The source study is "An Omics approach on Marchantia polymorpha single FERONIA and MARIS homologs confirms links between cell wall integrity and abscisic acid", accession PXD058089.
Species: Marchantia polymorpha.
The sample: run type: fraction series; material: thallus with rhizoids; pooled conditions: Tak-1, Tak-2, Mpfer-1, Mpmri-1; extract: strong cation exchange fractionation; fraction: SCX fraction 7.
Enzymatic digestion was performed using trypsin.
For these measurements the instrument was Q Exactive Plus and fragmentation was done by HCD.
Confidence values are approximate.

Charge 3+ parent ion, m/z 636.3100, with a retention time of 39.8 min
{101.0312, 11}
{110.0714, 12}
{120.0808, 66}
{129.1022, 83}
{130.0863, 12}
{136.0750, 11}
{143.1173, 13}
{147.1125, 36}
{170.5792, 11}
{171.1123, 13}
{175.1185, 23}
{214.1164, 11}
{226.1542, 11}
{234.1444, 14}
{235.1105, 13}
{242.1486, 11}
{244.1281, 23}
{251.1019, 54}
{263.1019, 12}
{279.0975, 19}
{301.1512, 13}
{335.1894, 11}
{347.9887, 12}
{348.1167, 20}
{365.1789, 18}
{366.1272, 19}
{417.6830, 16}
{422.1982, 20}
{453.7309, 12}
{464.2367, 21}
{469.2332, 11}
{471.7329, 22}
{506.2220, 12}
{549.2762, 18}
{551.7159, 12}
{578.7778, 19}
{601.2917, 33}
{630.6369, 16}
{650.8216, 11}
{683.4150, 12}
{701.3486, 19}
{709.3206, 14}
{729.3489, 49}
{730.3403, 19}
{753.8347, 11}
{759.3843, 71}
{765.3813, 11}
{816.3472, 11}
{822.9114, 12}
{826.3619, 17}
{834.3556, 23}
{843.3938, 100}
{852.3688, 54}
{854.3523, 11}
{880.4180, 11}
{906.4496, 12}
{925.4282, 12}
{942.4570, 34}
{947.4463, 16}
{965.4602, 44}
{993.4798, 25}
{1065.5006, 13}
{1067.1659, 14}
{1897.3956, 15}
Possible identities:
1) FDDKTGTSIVNGAHETSK	confident
PTMs: none
Mass error: +0.7 ppm
Bonds covered: 13 of 17
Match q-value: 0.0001
From protein: W2 domain-containing protein (AXG93_685s1060, A0A176WF14)
Residues: 207-224
Species: Marchantia polymorpha
Precursor neutral mass: 1905.908 Da
Assigned peaks: 843.3938: y8, 129.1022: y1-H2O, 120.0808: immonium F, 852.3688: b8, 729.3489: y7, 965.4602: b9, 147.1125: y1, 942.4570: y9, 601.2917: y5, 244.1281: int(DK), 834.3556: b8-H2O, 471.7329: y9²⁺, 464.2367: y4, 422.1982: y8²⁺, 701.3486: y14²⁺, 365.1789: y7²⁺, 826.3619: y8-NH3, 417.6830: b8-H2O²⁺, 947.4463: b9-H2O, 630.6369: precursor-NH3³⁺, 234.1444: y2, 301.1512: y5²⁺, 235.1105: a2, 822.9114: y16²⁺, 110.0714: immonium H, 263.1019: b2, 130.0863: y1-NH3, 506.2220: b4, 925.4282: y9-NH3, 880.4180: y17²⁺, 650.8216: y13²⁺, 335.1894: y3, 214.1164: int(VN)